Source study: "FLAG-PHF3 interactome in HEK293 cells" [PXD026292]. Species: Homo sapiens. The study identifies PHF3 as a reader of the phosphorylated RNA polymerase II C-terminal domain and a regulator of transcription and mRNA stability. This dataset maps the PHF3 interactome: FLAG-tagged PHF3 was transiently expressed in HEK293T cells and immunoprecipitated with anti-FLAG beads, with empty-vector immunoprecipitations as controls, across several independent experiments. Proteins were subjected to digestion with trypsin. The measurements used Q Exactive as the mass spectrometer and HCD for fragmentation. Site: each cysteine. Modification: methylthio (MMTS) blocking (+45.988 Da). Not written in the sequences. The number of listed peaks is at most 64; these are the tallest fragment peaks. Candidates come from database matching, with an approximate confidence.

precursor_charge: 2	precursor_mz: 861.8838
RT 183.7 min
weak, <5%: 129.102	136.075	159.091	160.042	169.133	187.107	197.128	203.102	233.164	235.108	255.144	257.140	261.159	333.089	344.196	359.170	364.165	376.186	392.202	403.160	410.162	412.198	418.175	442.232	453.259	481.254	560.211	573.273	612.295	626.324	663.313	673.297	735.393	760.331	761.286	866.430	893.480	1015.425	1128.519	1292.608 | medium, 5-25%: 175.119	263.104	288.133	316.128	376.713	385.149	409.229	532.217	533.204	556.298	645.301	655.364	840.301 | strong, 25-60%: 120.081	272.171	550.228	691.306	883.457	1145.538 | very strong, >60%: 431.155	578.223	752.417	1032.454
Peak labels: 175.119 is y1, 272.171 is y2, 409.229 is y3, 556.298 is y4, 655.364 is y5, 752.417 is y6, 883.457 is y7, 442.232 is y7^2, 1032.454 is y8, 1145.538 is y9, 573.273 is y9^2, 1292.608 is y10, 316.128 is b3, 431.155 is b4, 578.223 is b5, 691.306 is b6, 840.301 is b7, 255.144 is y2-17, 392.202 is y3-17, 735.393 is y6-17, 866.430 is y7-17, 1015.425 is y8-17, 1128.519 is y9-17, 560.211 is b5-18, 673.297 is b6-18, 288.133 is a3, 403.160 is a4, 550.228 is a5, 663.313 is a6, 169.133 is internal PV-28, 197.128 is internal PV, 233.164 is internal FL-28, 235.108 is internal FD-28, 261.159 is internal FL, 263.104 is internal FD, 344.196 is internal PVF, 376.186 is internal DFL, 481.254 is internal PVFH, 120.081 is imm F
Possible identities:
1. (pyro)-QGFDFLCMPVFHPR: 99%
PTMs: cyclisation to pyroglutamate on the N-terminus | Precursor error: +0.8 ppm | Explained intensity: 89% | Bonds covered: 11 of 13 | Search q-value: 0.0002 | Source protein: Protein arginine N-methyltransferase 5 (PRMT5, O14744) | Location: 36-49